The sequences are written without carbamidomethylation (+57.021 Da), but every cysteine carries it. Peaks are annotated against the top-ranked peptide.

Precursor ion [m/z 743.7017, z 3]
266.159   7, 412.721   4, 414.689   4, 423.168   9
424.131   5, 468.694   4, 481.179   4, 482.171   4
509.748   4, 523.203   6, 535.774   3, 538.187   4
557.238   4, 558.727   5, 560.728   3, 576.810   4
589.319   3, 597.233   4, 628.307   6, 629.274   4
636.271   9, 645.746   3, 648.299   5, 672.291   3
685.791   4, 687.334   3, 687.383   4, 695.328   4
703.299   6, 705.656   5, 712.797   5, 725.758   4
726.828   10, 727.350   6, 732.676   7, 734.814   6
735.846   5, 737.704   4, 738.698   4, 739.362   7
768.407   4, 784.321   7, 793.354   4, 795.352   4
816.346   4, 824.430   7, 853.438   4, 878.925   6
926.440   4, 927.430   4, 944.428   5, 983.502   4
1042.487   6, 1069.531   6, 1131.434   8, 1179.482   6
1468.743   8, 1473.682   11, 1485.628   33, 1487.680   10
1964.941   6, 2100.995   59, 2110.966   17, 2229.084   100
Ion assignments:
824.430,y_8
412.721,y_8 2+
1069.531,y_11 +SSA
1473.682,y_14 +CMI
2100.995,y_19
266.159,b_2 +KH
1042.487,y_19-NH3 2+
2229.084,precursor
423.168,YVC internal
ID: KHDIYVCMISSAHNVAAQGK (confidence 0.90)
Mods: only the fixed ones
Chemical formula: C95H153N29O29S2
Theoretical neutral mass: 2228.0830 Da
Cleavages seen: 5 of 19
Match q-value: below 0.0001
Stretches of unproven order: D3-V6, C7-I9, S10-A12, H13-K20

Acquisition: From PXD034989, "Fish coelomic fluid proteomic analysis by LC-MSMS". The protease used was trypsin. The spectra were recorded on timsTOF Pro.